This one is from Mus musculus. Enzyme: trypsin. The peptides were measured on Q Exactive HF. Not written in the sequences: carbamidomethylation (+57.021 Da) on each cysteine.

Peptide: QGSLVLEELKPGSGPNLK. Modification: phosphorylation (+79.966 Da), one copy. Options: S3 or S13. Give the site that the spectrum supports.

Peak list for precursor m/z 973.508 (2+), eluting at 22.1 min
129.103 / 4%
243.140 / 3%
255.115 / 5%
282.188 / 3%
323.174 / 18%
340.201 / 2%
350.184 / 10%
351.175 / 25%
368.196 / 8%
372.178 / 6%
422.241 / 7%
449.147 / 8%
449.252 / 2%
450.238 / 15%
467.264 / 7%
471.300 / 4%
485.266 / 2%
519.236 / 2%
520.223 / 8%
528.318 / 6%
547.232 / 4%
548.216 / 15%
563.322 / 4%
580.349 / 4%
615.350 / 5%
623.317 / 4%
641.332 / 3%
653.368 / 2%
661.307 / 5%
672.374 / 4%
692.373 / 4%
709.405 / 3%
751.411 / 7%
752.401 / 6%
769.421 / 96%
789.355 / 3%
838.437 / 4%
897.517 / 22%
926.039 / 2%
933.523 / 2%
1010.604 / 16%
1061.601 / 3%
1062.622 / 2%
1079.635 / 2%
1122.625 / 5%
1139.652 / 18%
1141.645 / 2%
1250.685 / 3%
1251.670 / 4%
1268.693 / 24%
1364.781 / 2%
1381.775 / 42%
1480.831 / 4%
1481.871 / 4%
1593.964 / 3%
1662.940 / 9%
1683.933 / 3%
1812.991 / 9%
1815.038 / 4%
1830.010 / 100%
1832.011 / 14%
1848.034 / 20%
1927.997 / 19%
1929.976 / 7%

y8 at 769.421, y12 at 1268.693 and y13 at 1381.775: consistent with S3, not with S13. The position is S3, as in QGS(ph)LVLEELKPGSGPNLK.

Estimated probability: 99%
Fragment matches: 769.421: y8 | 1381.775: y13 | 1268.693: y12 | 897.517: y9 | 1139.652: y11 | 1010.604: y10 | 548.216: b5-NH3 | 1662.940: y16-H3PO4 | 368.196: b4-H3PO4 | 449.147: b4-NH3 | 751.411: y8-H2O | 467.264: b5-H3PO4 | 752.401: y8-NH3 | 372.178: internal LEE | 528.318: y5 | 255.115: b3-H3PO4 | 661.307: b6-NH3 | 615.350: y6 | 1122.625: y11-NH3 | 129.103: y1-H2O | 672.374: y7 | 580.349: b6-H3PO4 | 471.300: y4 | 547.232: b5-H2O | 838.437: b8-H3PO4 | 1251.670: y12-NH3 | 1480.831: y14 | 1250.685: y12-H2O | 789.355: b7-H2O | 709.405: b7-H3PO4 | 485.266: internal LEEL | 1079.635: b10-H3PO4